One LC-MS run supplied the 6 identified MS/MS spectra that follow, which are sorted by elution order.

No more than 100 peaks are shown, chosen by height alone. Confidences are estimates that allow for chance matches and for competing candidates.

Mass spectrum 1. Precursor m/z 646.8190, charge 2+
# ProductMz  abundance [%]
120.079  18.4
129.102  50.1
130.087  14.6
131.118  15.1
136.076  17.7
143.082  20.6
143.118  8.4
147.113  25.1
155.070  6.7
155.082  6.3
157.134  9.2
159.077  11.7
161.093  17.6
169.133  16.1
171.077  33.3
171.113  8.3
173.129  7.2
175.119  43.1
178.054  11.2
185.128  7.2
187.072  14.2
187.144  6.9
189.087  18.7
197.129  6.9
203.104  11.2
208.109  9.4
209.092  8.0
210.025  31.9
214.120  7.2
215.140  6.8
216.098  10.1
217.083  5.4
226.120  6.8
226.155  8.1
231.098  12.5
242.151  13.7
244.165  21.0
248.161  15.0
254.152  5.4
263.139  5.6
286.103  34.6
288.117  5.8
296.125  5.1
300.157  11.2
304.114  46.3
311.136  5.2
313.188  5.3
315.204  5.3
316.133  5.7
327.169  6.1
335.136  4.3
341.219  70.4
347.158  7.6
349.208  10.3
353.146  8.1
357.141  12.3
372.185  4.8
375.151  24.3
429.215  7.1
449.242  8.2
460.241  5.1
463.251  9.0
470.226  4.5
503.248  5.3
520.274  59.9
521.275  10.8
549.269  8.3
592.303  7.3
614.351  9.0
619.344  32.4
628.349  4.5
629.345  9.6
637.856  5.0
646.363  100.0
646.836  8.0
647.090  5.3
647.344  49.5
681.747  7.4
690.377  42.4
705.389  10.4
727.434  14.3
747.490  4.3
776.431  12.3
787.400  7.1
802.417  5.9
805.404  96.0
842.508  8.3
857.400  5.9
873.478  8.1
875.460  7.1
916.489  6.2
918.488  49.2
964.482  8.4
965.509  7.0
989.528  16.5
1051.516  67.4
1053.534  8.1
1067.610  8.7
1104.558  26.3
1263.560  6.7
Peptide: STDALDAVGNTTK
Est. probability: 0.99
Share of listed intensity explained: 48% | Residues the ladder does not order: S1-T2
Annotated peaks:
129.102,y1-H2O
130.087,y1-NH3
143.118,internal AV-CO
147.113,y1
157.134,internal AL-CO
159.077,internal DA-CO
161.093,a2
171.077,b2-H2O
171.113,internal AV
185.128,internal AL
187.072,internal DA
189.087,b2
203.104,internal TT
216.098,internal NT
217.083,internal TD
248.161,y2
286.103,b3-H2O
288.117,internal TDA
300.157,internal DAL
304.114,b3
347.158,a4
349.208,y3
357.141,b4-H2O
372.185,internal VGNT
375.151,b4
463.251,y4
470.226,b5-H2O
503.248,y5-NH3
520.274,y5
521.275,y5 isotope
619.344,y6
690.377,y7
787.400,y8-H2O
805.404,y8
918.488,y9
989.528,y10
1104.558,y11

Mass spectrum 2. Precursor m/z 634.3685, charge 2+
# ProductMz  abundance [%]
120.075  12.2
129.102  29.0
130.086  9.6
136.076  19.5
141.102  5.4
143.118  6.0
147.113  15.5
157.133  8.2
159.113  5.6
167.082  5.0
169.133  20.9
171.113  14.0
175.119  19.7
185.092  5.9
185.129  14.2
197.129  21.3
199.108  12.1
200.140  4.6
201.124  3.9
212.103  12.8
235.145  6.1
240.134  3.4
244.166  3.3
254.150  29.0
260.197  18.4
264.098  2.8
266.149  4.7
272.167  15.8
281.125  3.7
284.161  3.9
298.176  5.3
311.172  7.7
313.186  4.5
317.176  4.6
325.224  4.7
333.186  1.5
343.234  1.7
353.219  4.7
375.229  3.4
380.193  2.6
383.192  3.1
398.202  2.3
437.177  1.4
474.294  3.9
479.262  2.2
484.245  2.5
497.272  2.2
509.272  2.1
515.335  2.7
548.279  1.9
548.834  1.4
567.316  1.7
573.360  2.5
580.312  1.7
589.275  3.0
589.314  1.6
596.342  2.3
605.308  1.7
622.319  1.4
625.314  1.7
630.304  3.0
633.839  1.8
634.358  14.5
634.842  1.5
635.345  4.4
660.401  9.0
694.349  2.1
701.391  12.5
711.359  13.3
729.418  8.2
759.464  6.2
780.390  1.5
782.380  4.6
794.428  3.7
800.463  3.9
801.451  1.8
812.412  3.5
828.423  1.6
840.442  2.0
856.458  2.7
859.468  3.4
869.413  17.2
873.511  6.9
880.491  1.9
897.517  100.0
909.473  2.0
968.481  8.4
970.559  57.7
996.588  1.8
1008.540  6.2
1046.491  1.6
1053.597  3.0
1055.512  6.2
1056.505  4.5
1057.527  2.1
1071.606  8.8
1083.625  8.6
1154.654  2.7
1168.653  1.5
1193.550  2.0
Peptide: VPTPNVSVVDLK
Est. probability: 0.99
Share of listed intensity explained: 32% | Residues the ladder does not order: none
Annotated peaks:
129.102,y1-H2O
130.086,y1-NH3
147.113,y1
169.133,a2
197.129,b2
260.197,y2
298.176,b3
311.172,internal PNV
375.229,y3
398.202,internal PNVS
474.294,y4
497.272,internal PNVSV
509.272,b5
573.360,y5
596.342,internal PNVSVV
660.401,y6
759.464,y7
873.511,y8
970.559,y9
1008.540,b10
1053.597,y10-H2O
1071.606,y10
1168.653,y11

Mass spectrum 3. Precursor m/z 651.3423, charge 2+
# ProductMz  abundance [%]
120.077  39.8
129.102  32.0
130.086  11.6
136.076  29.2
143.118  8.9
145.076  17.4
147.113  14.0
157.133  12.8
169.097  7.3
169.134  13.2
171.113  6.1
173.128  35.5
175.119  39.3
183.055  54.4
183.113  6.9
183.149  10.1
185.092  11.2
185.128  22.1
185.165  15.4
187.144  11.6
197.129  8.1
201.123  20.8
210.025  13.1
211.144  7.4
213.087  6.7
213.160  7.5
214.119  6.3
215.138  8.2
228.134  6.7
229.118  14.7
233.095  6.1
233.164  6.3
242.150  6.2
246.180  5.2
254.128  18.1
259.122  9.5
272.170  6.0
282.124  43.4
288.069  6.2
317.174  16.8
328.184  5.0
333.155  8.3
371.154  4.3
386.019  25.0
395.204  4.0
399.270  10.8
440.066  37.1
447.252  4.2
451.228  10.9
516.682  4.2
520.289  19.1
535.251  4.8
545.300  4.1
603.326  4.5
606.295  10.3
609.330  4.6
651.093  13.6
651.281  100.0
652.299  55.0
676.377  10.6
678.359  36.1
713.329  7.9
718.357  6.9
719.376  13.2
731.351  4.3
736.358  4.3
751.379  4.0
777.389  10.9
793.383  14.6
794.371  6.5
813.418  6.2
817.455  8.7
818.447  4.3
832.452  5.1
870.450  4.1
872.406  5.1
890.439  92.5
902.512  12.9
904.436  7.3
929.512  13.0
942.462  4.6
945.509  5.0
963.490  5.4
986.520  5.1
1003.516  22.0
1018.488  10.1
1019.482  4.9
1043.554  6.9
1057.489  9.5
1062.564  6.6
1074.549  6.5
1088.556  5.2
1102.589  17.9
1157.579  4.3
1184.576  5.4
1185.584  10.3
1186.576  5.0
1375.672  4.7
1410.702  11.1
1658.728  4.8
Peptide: LAVNWDDELVK
Est. probability: 0.90
Share of listed intensity explained: 9% | Residues the ladder does not order: L1-A2, D7-L9
Annotated peaks:
129.102,y1-H2O
130.086,y1-NH3
147.113,y1
157.133,a2
185.128,b2
246.180,y2
603.326,y5
718.357,y6
904.436,y7
1018.488,y8

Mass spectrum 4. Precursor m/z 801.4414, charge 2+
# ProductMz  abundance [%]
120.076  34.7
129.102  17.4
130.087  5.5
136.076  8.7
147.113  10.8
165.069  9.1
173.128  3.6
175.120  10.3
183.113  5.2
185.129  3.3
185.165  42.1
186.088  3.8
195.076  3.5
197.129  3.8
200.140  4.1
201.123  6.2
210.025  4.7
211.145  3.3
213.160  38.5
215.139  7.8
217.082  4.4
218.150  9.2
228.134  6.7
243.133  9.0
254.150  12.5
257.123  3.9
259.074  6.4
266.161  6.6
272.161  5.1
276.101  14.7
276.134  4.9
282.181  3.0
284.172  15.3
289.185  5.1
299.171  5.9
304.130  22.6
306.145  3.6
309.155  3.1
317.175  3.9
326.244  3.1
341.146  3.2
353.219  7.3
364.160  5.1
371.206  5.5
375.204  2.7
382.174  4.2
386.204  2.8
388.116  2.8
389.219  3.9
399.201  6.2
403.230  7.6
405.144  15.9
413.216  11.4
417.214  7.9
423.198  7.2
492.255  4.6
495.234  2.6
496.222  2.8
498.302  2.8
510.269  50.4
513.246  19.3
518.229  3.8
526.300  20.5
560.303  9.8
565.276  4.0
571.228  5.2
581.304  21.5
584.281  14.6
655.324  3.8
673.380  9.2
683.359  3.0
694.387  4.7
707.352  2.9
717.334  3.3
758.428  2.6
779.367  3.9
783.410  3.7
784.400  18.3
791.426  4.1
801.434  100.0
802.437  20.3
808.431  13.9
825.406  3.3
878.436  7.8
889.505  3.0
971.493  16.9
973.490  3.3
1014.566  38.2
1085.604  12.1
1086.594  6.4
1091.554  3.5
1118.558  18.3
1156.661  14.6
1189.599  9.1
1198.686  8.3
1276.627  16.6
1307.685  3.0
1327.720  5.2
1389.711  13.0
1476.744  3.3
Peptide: LVLSAFYNIAPEHK
Est. probability: 0.99
Share of listed intensity explained: 47% | Residues the ladder does not order: L1-V2
Annotated peaks:
129.102,y1-H2O
130.087,y1-NH3
136.076,Imm-Y
147.113,y1
185.165,a2
213.160,b2
254.150,internal LSA-H2O
266.161,y2-H2O
272.161,internal LSA
282.181,internal IAP
284.172,y2
299.171,internal NIA
306.145,internal SAF
326.244,b3
364.160,internal PEH
382.174,internal AFY
413.216,y3
492.255,y4-H2O
496.222,internal AFYN
510.269,y4
581.304,y5
694.387,y6
801.434,precursor++
808.431,y7
971.493,y8
1118.558,y9
1189.599,y10
1276.627,y11
1389.711,y12

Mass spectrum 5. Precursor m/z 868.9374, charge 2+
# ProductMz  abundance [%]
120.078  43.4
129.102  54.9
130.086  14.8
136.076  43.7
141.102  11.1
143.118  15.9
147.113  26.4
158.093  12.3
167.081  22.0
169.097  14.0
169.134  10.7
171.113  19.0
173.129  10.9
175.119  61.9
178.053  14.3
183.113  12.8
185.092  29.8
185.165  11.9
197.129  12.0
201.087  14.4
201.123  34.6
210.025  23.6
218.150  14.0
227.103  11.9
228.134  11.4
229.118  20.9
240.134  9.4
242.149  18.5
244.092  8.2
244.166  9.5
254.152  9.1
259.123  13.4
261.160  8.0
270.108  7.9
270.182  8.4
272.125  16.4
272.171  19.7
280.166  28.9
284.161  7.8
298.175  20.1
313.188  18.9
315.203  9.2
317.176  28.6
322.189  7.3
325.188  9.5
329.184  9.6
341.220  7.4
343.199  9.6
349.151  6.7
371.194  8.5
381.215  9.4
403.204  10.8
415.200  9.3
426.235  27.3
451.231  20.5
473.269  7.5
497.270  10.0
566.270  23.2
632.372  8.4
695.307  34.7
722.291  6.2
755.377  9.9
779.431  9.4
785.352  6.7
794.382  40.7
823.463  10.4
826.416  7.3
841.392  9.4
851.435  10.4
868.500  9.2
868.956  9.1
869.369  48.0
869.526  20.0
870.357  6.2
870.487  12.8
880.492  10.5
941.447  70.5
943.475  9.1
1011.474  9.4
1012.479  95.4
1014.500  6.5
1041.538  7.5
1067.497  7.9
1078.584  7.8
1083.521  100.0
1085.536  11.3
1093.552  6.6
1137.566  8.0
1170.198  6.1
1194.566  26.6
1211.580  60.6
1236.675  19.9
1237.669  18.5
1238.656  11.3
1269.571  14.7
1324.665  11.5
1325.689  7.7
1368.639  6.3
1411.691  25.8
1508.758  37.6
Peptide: VEPSLQAAFVEYGGNR
Est. probability: 0.99
Share of listed intensity explained: 50% | Residues the ladder does not order: V1-E2, G13-N15
Annotated peaks:
120.078,Imm-F
136.076,Imm-Y
158.093,y1-NH3
167.081,internal PS-H2O
175.119,y1
185.092,internal PS
201.123,a2
227.103,internal EP
229.118,b2
242.149,internal LQ
298.175,a3
313.188,internal LQA
329.184,internal SLQ
403.204,y4
426.235,internal PSLQ
497.270,internal PSLQA
566.270,y5
695.307,y6
794.382,y7
941.447,y8
943.475,b9
1012.479,y9
1083.521,y10
1194.566,y11-NH3
1211.580,y11
1324.665,y12
1411.691,y13
1508.758,y14
Probable co-eluting peptide: EAAVVEEGEWTIYDK [z=2] - y1 147.113, b2 201.087, b3 272.125, b4 371.194, y8 1011.474, y10 1269.571, y11 1368.639

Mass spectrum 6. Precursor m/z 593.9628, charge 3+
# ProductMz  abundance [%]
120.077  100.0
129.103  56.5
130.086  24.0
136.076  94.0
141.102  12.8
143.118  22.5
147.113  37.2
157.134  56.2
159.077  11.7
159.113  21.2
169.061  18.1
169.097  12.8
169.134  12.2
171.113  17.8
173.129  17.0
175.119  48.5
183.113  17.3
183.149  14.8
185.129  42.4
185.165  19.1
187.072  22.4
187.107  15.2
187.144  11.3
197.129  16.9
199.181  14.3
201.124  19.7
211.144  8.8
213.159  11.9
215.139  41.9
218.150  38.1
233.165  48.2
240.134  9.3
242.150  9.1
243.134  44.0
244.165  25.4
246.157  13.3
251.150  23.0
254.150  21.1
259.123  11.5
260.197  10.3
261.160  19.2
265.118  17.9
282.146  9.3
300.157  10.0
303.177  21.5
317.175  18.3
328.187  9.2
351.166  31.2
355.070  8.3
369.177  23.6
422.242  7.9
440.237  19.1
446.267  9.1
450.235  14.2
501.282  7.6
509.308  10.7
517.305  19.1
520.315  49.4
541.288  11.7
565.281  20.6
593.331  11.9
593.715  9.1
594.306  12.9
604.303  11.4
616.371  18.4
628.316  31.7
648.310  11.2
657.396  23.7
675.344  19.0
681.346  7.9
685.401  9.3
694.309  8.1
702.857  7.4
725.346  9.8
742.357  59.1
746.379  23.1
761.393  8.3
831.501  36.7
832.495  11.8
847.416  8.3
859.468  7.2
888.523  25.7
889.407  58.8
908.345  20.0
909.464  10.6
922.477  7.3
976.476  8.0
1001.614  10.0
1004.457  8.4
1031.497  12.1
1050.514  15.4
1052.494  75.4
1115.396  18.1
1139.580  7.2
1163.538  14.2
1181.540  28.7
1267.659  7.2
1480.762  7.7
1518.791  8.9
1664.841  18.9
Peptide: EGLSVLEYFNSTHGAR
Est. probability: 0.99
Share of listed intensity explained: 24% | Residues the ladder does not order: E1-G2, S4-L6, Y8-F9
Annotated peaks:
136.076,Imm-Y
159.077,a2
169.061,b2-H2O
175.119,y1
187.072,b2
246.157,y2
282.146,b3-H2O
300.157,b3
303.177,y3
369.177,b4-H2O
440.237,y4
541.288,y5
628.316,y6
742.357,y7
1052.494,y9
1163.538,y10-H2O
1181.540,y10

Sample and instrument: Proteins were proteolysed with trypsin. MS/MS acquired on Q Exactive.